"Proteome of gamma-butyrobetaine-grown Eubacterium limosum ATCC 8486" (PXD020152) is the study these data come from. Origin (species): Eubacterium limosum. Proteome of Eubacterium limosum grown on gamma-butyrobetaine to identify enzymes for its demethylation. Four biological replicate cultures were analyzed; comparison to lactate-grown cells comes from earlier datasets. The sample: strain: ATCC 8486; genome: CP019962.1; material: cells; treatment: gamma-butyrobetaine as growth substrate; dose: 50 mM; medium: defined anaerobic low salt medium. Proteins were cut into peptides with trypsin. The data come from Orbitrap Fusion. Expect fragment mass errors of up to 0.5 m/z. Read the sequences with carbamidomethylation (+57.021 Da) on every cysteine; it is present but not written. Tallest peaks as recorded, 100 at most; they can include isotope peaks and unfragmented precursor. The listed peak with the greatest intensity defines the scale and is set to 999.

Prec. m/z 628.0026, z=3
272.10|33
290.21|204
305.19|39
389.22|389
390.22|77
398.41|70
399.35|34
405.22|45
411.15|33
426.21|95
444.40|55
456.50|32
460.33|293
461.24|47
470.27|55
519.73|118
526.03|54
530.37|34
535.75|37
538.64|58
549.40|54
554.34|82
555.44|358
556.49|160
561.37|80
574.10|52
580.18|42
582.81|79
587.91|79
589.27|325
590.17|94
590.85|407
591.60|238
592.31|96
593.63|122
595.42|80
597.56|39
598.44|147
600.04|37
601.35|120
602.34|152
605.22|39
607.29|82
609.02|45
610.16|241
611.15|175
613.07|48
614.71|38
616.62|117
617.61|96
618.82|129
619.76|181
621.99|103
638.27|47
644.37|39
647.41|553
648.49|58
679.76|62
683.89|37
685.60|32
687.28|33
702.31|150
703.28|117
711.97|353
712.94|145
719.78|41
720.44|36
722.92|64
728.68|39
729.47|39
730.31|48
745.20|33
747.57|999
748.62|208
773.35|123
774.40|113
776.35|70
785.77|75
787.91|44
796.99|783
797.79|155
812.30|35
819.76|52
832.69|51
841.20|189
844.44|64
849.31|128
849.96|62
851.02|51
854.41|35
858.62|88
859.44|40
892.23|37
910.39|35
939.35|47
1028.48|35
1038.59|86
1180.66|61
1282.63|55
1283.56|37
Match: LAGALSPEEAVAALEAVDR - very strong, 99%
Modifications: none
Chemical formula: C81H136N22O29
Monoisotopic mass: 1880.9844 Da
Precursor error: +0.9 ppm
Species: Eubacterium limosum
Residues the ladder does not order: L1-A2, G3-L5, S6-A10
Marked peaks:
* 747.57 = b16++
* 796.99 = b17++
* 647.41 = b14++
* 590.85 = b13++
* 389.22 = y3
* 555.44 = b12++
* 711.97 = b15++
* 589.27 = y5
* 460.33 = y4
* 290.21 = y2
* 702.31 = y6
* 849.31 = y17++
* 773.35 = y7
* 519.73 = b11++
* 621.99 = p-H2O+++
* 592.31 = b7-H2O
* 426.21 = b5
* 590.17 = y5 13C
* 1038.59 = b11
* 390.22 = y3 13C
* 844.44 = y8
* 1180.66 = b13
* 470.27 = b10++
* 854.41 = b18++
* 272.10 = y2-H2O